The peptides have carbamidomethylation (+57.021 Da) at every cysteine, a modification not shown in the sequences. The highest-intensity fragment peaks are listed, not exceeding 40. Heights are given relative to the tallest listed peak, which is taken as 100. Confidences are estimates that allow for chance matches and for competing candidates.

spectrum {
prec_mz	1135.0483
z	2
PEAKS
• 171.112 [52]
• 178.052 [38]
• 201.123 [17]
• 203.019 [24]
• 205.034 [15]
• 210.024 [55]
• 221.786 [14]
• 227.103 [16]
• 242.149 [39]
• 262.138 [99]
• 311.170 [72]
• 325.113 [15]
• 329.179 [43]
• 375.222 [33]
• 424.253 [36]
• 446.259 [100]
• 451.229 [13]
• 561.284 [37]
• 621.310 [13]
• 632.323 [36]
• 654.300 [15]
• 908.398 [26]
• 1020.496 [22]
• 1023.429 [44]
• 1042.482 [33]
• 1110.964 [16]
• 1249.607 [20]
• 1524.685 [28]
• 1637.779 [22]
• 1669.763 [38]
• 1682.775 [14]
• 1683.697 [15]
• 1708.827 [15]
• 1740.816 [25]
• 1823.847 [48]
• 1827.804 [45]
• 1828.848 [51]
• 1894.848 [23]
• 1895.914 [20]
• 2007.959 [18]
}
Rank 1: AVASISAGNDDLIGSMIADAIDK and a sodium ion in place of a proton (+21.982 Da), position not fixed by the fragments 90%
Assignments: 446.259 (y4); 262.138 (y2); 311.170 (b4-H2O); 171.112 (b2); 1823.847 (b19); 1023.429 (b11); 329.179 (b4); 242.149 (b3); 1669.763 (y16); 561.284 (y5); 424.253 (b5-H2O); 632.323 (y6); 375.222 (y3); 1524.685 (b16); 908.398 (b10); 1740.816 (y17); 1020.496 (y10); 1637.779 (b17); 1249.607 (b13); 2007.959 (b21); 201.123 (SI internal); 1708.827 (b18)

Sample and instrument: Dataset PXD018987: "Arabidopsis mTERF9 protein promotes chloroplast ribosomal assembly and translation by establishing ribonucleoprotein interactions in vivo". This sample is of Arabidopsis thaliana origin. The peptides come from proteins digested with trypsin. The instrument was Q Exactive.